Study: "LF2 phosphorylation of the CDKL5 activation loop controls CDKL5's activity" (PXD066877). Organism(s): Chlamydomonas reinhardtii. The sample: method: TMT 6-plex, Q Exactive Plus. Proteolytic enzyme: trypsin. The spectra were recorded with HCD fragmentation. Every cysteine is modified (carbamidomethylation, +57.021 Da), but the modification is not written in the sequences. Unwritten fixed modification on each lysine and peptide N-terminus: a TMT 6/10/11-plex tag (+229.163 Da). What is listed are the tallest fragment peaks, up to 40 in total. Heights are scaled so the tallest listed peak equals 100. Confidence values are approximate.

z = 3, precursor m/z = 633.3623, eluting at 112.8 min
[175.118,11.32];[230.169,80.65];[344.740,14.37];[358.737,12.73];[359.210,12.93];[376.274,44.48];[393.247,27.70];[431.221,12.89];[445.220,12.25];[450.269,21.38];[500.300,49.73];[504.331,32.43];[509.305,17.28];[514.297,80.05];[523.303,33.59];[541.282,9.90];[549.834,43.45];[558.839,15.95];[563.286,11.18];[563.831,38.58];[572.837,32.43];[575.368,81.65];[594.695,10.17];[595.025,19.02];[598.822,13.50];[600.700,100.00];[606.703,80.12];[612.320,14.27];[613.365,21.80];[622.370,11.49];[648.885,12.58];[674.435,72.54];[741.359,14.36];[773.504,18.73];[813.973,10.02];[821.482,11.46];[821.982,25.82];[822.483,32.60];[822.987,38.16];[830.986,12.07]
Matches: {"EKS(ph)NQVVAQK": "confident, 99%"}
Modifications: phosphorylation on S3; Molecular formula: C71[13C]12H144N18[15N]3O26P; Calculated mass: 1897.0643 Da; Precursor error: +0.4 ppm; Bonds covered: 7 of 9; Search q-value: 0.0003; Residues the ladder does not order: S3-Q5
Fragment assignments: 600.700 -> precursor-H3PO4+++, 575.368 -> y3, 230.169 -> tag ion, 514.297 -> b5-H3PO4++, 674.435 -> y4, 376.274 -> y1, 563.831 -> b6-H3PO4++, 504.331 -> y2, 393.247 -> b3-H3PO4++, 613.365 -> b7-H3PO4++, 450.269 -> b4-H3PO4++, 773.504 -> y5, 359.210 -> b1, 358.737 -> b2++, 648.885 -> b8-H3PO4++, 563.286 -> b5++